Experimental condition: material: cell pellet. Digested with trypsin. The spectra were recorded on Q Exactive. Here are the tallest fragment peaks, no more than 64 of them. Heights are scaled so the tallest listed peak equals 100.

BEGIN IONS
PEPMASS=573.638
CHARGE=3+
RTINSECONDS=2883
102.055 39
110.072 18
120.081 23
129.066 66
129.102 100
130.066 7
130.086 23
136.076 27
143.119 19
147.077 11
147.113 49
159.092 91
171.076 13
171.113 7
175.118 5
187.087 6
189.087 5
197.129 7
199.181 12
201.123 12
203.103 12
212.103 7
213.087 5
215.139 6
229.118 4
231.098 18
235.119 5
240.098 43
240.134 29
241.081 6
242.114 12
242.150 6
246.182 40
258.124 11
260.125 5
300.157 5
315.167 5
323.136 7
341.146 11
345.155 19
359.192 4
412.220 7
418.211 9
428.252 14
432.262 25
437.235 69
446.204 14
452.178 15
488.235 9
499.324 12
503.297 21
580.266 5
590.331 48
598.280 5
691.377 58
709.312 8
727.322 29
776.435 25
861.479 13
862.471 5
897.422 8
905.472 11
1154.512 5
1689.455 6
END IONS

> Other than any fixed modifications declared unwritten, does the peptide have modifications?
No, nothing to report.

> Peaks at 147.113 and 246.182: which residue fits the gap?
Observed difference: 99.069. Matching residue: valine (V). Residue mass: 99.068.

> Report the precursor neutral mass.
Taking the proton mass 1.00728 off the m/z and then multiplying by 3 gives 1717.892 Da.

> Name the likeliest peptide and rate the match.
EQTEKELGLTSAWVK
Reliability: almost certain, 99%

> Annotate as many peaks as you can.
y1 147.113 | y2 246.182 | y3 432.262 | y4 503.297 | y5 590.331 | y6 691.377 | y8 861.479 | y1-H2O 129.102 | y1-NH3 130.086 | b2-H2O 240.098 | b2-NH3 241.081 | b3-H2O 341.146 | b5-H2O 598.280 | b6-H2O 727.322 | a1 102.055 | internal LG-CO 143.119 | internal TS-H2O 171.076 | internal LG 171.113 | internal TS 189.087 | internal LT-H2O 197.129 | internal TE-CO 203.103 | internal TE-H2O 213.087 | internal LT 215.139 | internal TE 231.098 | internal TSA-H2O 242.114 | internal AW 258.124 | internal TSA 260.125 | internal ELG 300.157 | internal SAW 345.155 | internal TEK 359.192 | internal KELG 428.252 | internal TSAW 446.204 | internal TEKE 488.235 | imm. W 159.092